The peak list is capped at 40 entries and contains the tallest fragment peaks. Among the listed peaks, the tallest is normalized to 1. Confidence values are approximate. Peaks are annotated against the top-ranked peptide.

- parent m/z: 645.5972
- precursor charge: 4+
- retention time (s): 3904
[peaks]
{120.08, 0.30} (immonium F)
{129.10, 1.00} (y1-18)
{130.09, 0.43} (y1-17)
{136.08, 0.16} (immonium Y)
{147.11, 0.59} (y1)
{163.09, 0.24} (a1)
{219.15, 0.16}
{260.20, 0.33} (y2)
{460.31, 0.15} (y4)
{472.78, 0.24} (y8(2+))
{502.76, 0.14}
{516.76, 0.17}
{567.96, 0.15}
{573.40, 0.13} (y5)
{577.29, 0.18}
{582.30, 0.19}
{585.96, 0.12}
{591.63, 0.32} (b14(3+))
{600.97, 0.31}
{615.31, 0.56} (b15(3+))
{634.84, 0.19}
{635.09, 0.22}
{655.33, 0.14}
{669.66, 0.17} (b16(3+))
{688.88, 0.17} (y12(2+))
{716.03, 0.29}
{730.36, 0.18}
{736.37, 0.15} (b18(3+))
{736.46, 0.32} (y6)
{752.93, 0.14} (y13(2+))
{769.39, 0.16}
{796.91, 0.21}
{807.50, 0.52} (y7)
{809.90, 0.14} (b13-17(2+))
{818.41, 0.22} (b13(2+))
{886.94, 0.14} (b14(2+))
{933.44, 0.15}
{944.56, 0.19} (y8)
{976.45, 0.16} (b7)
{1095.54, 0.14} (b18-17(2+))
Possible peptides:
1) [+43.0058]-FKEREENVKADVFHAYLSLLK (confidence 0.99)
Precursor error: +2.1 ppm | Matched intensity: 70% | Taxon: Homo sapiens | Measured neutral mass: 2578.360 Da | Order not fixed by the main ion series: F1-N7, A10-F13

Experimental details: In terms of species, the sample is from Homo sapiens. Conditions of this sample: clinical group: histologically normal; time: adult; material: natural killer cells; extract: basic reversed-phase peptide fractionation; method: basic reversed-phase fractionation, LTQ Orbitrap Elite; fraction: 11. The protease here was trypsin. Fragmentation type: HCD.